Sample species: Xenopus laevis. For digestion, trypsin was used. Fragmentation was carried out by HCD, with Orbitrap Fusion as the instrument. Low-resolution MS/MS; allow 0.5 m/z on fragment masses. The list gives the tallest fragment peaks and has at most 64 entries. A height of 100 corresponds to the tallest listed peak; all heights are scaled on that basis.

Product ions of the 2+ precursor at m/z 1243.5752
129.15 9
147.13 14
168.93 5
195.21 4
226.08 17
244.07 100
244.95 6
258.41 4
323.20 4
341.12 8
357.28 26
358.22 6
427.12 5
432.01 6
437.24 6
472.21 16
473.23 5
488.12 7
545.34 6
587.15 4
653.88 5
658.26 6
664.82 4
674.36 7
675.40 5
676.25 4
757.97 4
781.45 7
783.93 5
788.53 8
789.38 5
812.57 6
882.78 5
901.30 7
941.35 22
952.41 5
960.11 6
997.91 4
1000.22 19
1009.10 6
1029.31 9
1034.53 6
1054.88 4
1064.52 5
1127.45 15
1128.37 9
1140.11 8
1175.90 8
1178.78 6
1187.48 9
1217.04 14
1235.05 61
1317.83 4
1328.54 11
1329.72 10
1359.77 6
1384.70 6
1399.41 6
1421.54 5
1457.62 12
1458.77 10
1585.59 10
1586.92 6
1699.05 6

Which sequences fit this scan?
{"(+42.01)-AASSEPAREWSNEQLNSDDLPK": 0.99}

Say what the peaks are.
129.15	y1-H2O+
147.13	y1+
226.08	y2-H2O+
244.07	y2+ or a3+
341.12	b4-H2O+
357.28	y3+
358.22	y3+ M+1
472.21	y4+
473.23	y4+ M+1
488.12	b5+
587.15	y5+
664.82	b12++
674.36	y6+
901.30	y8+
941.35	b9+
1000.22	y17++
1029.31	y9+
1064.52	y18++
1127.45	b10+
1128.37	b10+ M+1
1187.48	y21++
1328.54	b12+
1329.72	b12+ M+1
1457.62	b13+
1458.77	b13+ M+1
1585.59	b14+

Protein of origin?
peptidylprolyl isomerase (fkbp3.L, Q3B8M1), residues 2 to 23.

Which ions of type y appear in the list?
y1, y3, y4, y5, y6, y8, y9, y17, y18 and y21.

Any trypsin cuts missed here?
Yes; the enzyme missed 1, after R8.